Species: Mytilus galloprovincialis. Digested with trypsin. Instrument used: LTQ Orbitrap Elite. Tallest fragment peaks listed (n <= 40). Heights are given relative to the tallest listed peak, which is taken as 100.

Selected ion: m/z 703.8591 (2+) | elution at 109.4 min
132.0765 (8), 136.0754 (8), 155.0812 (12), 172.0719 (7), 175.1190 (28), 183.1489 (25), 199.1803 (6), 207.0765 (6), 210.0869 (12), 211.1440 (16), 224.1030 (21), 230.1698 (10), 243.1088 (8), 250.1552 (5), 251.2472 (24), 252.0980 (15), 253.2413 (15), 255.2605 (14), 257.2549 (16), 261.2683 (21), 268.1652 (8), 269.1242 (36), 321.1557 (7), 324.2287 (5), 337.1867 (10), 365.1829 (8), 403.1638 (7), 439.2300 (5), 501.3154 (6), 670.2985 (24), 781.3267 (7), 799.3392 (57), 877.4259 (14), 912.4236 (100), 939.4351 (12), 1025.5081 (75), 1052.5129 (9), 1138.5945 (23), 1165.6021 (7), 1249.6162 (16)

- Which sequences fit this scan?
  NGPLLIEC[Carbamidomethyl]ATYR [99%]

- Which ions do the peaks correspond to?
  - Y immonium, 136.0754
- internal GP, 155.0812
- b2, 172.0719
- y1, 175.1190
- internal PL-28, 183.1489
- internal PL, 211.1440
- b3-17, 252.0980
- internal GPL, 268.1652
- b3, 269.1242
- y2-17, 321.1557
- internal PLL, 324.2287
- b4-17, 365.1829
- internal IEC[Carbamidomethyl], 403.1638
- y3, 439.2300
- y5, 670.2985
- y6-18, 781.3267
- y6, 799.3392
- y7, 912.4236
- y8, 1025.5081
- b10-17, 1052.5129
- y9, 1138.5945

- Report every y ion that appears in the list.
  y1, y3, y5, y6, y7, y8 and y9.

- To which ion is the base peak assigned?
  mz=912.4236; ion=y7; description=the last 7 residues (IECATYR), charge 1+

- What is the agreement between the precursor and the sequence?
  The computed m/z is 703.8585; the error is therefore +0.9 ppm.